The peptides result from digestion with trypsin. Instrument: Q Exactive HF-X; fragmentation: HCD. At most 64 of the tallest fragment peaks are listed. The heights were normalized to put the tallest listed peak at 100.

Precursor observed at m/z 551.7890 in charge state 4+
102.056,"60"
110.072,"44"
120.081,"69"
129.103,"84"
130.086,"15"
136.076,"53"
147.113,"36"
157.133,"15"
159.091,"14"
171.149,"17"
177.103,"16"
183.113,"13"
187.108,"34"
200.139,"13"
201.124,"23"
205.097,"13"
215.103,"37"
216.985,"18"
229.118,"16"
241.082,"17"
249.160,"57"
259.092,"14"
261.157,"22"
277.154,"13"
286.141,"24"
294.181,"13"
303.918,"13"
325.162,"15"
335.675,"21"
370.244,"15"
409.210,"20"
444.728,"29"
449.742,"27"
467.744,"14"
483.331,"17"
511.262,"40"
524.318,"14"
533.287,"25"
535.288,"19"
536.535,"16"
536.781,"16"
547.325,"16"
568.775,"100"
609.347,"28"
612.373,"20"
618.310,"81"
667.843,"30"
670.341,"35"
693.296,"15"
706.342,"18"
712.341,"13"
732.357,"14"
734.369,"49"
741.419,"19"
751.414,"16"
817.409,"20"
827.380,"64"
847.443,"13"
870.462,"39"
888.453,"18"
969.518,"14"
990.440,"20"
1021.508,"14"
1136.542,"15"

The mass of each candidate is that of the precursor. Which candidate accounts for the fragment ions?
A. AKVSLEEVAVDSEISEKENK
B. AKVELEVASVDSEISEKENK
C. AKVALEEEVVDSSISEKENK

C: AKVALEEEVVDSSISEKENK. Matched b and y fragment ions: 5 for A, 5 for B and 19 for C.

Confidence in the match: 99%
Ions assigned: 147.113 y1, 261.157 y2, 734.369 y6, 847.443 y7, 467.744 y8^2, 1021.508 y9, 511.262 y9^2, 1136.542 y10, 568.775 y10^2, 618.310 y11^2, 667.843 y12^2, 732.357 y13^2, 200.139 b2, 370.244 b4, 483.331 b5, 612.373 b6, 741.419 b7, 870.462 b8, 969.518 b9, 129.103 y1-H2O, 130.086 y1-NH3, 183.113 b2-NH3, 670.341 b13-H2O^2, 102.056 immonium E